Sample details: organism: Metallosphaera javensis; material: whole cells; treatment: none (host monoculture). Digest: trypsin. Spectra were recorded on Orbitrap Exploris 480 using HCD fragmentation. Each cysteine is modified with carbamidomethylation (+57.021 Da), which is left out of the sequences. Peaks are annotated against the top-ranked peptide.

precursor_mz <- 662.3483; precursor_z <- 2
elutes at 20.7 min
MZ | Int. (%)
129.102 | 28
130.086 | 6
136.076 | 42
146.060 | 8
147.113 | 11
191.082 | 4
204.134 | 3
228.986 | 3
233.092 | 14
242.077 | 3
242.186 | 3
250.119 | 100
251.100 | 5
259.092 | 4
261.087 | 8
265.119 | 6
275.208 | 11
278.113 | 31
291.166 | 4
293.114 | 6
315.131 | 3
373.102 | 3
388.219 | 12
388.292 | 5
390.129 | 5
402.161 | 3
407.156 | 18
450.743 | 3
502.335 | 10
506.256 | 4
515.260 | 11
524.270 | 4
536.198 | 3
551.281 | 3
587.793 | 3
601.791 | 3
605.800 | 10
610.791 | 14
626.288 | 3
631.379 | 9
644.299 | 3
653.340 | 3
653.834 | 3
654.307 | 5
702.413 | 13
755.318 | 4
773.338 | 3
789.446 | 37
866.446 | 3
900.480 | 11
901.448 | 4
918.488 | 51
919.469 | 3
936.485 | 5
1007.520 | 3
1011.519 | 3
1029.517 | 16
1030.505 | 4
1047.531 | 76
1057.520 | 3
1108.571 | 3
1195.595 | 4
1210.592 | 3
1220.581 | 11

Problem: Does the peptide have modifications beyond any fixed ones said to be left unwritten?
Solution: Negative.

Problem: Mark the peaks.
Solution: y1-H2O+ (129.102) | y1-NH3+ (130.086) | Imm-Y (136.076) | y1+ (147.113) | y2+ (204.134) | y3+ (291.166) | y4+ (388.219) | y5+ (551.281) | prec-H2O++ (653.340) | prec-NH3++ (653.834) | b9+ (936.485) | y10+ (1007.520) | y11+ (1108.571) | y12+ (1195.595)

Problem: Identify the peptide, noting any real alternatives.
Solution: KSTGSVVNYPSGK
Reliability: 0.99

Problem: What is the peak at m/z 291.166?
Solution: m/z 291.166 is identified as y3+, representing the last 3 residues (SGK), charge 1+.